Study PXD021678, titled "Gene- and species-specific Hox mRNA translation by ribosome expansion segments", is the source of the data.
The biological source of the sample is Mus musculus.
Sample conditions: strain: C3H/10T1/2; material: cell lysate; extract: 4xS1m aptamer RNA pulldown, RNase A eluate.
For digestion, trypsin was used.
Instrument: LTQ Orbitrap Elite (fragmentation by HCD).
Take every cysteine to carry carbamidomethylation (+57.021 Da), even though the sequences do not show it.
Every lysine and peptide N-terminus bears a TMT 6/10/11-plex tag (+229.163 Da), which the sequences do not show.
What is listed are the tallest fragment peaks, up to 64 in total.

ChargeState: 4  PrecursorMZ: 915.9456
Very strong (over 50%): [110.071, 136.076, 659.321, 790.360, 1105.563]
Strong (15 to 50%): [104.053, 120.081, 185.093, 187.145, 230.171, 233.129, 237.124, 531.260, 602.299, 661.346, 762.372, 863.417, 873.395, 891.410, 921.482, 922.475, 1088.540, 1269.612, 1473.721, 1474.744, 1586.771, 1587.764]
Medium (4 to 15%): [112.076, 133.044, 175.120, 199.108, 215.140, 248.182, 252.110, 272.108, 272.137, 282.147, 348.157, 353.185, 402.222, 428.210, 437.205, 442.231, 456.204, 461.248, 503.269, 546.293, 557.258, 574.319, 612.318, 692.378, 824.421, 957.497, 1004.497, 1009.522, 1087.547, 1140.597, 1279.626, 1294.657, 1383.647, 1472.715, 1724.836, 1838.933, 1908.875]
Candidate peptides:
* DGEAGMTLTYDPTTAALHNGFYPSPYSIATNR [90%]
PTMs: only the fixed ones
Formula: C159[13C]4H243N40[15N]O53S
Calculated mass: 3659.7405 Da
Precursor mass error: +3.5 ppm
Matched intensity: 75%
Bond coverage: 15 of 31
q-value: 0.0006
Protein: RNA-binding motif, single-stranded-interacting protein 1 (Rbms1, Q91W59)
Taxon: Mus musculus
Precursor neutral mass: 3659.753 Da
Order taken from the database: D1-G2, T9-D11, P12-H18, G20-Y22, P23-S24, Y26-I28, A29-N31
Peak annotations: Imm-M (104.053), Imm-H (110.071), Imm-F (120.081), Imm-Y (136.076), y1 (175.120), internal-PS (185.093), internal-TL-28 (187.145), internal-PT (199.108), internal-TL (215.140), whole tag (230.171), internal-HN (252.110), y2-17 (272.137), internal-PSP (282.147), internal-YPS (348.157), b2 (402.222), internal-PTTAA (442.231), y4 (461.248), a3 (503.269), b3 (531.260), b4 (602.299), b5 (659.321), a6 (762.372), b6 (790.360), y7 (824.421), a7 (863.417), b7-18 (873.395), b7 (891.410), y8 (921.482), b8 (1004.497), b9-18 (1087.547), y10-17 (1088.540), y10 (1105.563), b22-18^2 (1269.612), b11 (1383.647), y13 (1472.715), y13+i (1473.721), y14 (1586.771), y14+i (1587.764)